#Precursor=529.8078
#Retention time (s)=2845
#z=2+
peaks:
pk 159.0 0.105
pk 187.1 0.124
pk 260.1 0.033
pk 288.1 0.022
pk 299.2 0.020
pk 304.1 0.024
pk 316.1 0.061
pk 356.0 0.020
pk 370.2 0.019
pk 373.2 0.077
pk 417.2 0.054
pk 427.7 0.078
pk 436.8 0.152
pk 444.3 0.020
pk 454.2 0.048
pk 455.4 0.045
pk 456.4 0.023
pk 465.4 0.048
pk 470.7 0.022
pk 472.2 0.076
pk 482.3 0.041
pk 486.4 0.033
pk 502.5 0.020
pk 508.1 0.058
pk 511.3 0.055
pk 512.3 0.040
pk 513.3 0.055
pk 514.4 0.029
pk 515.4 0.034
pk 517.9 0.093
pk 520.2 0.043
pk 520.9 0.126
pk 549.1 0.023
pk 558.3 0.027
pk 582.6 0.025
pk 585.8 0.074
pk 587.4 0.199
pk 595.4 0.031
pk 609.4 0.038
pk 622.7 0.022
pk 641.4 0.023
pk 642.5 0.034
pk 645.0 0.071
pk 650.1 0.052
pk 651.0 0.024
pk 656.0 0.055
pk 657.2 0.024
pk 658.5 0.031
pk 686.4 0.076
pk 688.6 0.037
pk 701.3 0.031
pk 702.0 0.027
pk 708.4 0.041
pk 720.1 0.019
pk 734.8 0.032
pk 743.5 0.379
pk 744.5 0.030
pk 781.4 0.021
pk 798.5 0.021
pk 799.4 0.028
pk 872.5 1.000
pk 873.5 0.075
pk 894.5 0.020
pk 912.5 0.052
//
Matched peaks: y2 +LK 260.1, y5 +DVL 587.4, y7 +GV 743.5, y8 +E 872.5, y8(2+) 436.8, b2 +SV 187.1, b3 +E 316.1, b5 +GV 472.2, b8 +DVL 799.4, b9 +L 912.5, b5-H2O 454.2, b8-H2O 781.4, b9-H2O 894.5, a2 159.0, a3 288.1, prec-H2O(2+) 520.9, y7 M+1 744.5, y8 M+1 873.5
Shortlist:
1) SVEGVDVLLK | confident, 99%
Modifications: none
Chemical formula: C47H83N11O16
Bond coverage: 5 of 9
Precursor neutral mass: 1057.601 Da

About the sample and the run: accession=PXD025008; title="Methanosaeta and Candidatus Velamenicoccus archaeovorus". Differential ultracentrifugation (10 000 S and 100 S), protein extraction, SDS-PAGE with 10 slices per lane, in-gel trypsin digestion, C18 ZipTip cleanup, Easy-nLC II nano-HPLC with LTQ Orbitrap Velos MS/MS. Sample conditions: run type: fraction series; organism: Methanosaeta and Candidatus Velamenicoccus archaeovorus (enrichment culture); material: cells; medium: methanogenic medium with limonene as carbon source; fraction: gel slice 10. For digestion, trypsin was used. For these measurements the instrument was LTQ Orbitrap Velos and fragmentation was done by CID. Low-resolution MS/MS; allow 0.5 m/z on fragment masses.